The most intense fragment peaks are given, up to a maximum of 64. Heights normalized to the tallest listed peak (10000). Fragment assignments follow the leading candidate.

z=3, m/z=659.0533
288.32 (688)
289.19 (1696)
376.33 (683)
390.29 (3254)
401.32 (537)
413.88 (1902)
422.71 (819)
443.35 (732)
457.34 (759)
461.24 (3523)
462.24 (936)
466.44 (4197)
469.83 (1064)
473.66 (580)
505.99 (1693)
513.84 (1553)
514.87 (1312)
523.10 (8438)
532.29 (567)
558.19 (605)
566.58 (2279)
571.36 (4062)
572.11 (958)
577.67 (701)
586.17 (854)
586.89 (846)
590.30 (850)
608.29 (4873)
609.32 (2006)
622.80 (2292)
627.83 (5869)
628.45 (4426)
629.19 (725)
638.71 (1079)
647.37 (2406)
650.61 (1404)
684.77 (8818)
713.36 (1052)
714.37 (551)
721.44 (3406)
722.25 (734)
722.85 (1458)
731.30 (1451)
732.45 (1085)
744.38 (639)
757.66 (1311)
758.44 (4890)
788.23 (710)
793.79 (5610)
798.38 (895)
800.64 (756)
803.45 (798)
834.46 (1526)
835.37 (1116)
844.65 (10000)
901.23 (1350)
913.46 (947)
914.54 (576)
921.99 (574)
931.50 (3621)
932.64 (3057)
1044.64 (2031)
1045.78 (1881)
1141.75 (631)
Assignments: 289.19 -> y2 | 390.29 -> y3 | 443.35 -> y4-H2O | 461.24 -> y4 | 462.24 -> y4 isotope | 505.99 -> b8-H2O++ | 513.84 -> y9-H2O++ | 523.10 -> y9++ | 566.58 -> y10++ | 571.36 -> b9++ | 590.30 -> y5-H2O | 608.29 -> y5 | 609.32 -> y5 isotope | 622.80 -> y11++ | 627.83 -> b10++ | 684.77 -> b11++ | 713.36 -> b5-H2O | 714.37 -> b5-H2O isotope | 721.44 -> y6 | 722.25 -> y6 isotope | 731.30 -> b5 | 758.44 -> b12++ | 793.79 -> b13++ | 834.46 -> y7 | 901.23 -> b15++ | 913.46 -> b7-H2O | 914.54 -> b7-H2O isotope | 931.50 -> b7 | 1044.64 -> y9 | 1141.75 -> b9
Best match: [+229.1629]-ALESTLSPIIIFATNR, 99%
Mods: a TMT 6/10/11-plex tag on the N-terminus | Formula: C87[13C]4H152N21[15N]O26 | Calculated monoisotopic mass: 1974.1353 Da | Precursor mass error: +1.4 ppm | Intensity explained: 61% | Backbone bonds with an ion: 10 of 15 | Species: Paratrimastix pyriformis | Precursor neutral mass: 1974.138 Da | Residues whose order the peaks leave open: A1-T5, P8-I9

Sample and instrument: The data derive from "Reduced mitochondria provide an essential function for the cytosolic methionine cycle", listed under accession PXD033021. Source organism: Paratrimastix pyriformis. Experimental condition: material: cells; tmt channels: differential centrifugation subcellular fractions (LOPIT). Cleaved with trypsin. Spectra from Orbitrap Fusion, fragmentation method CID. Expect fragment mass errors of up to 0.5 m/z.